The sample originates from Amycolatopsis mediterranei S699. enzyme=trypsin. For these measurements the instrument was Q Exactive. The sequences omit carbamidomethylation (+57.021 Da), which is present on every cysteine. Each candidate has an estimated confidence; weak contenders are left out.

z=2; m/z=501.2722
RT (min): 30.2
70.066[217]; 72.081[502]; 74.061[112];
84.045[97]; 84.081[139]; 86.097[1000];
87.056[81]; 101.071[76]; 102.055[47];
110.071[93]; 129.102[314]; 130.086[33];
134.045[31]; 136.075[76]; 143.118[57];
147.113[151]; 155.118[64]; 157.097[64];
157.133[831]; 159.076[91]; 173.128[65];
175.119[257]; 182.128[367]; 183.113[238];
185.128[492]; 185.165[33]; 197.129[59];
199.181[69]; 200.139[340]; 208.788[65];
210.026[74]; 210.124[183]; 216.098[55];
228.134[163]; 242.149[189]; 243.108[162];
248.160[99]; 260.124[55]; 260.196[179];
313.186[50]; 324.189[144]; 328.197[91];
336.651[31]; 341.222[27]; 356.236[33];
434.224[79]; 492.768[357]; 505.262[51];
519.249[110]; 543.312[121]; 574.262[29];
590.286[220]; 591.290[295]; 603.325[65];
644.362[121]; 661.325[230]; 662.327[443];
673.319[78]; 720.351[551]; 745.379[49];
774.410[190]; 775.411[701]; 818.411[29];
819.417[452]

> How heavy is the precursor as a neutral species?
1000.530 Da; that is (m/z − 1.00728) times 2.

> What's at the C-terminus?
Arginine, i.e. R.

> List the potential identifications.
QVLAANTER (99%)

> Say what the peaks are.
86.097: imm. L/I, 72.081: imm. V, 200.139: a2, 175.119: y1, 661.325: y6, 590.286: y5, 774.410: y7, 210.124: b2-H2O, 228.134: b2, 324.189: b3-NH3, 74.061: imm. T, 519.249: y4, 84.045: imm. E-H2O, 87.056: imm. N, 101.071: a1, 102.055: imm. E, 341.222: b3

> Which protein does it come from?
Enoyl-CoA hydratase (RAM_25440, A0A9R0NZK1), residues 219 to 227.

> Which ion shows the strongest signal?
The peak at m/z 86.097 comes from imm. L/I, that is, the immonium ion of leucine or isoleucine.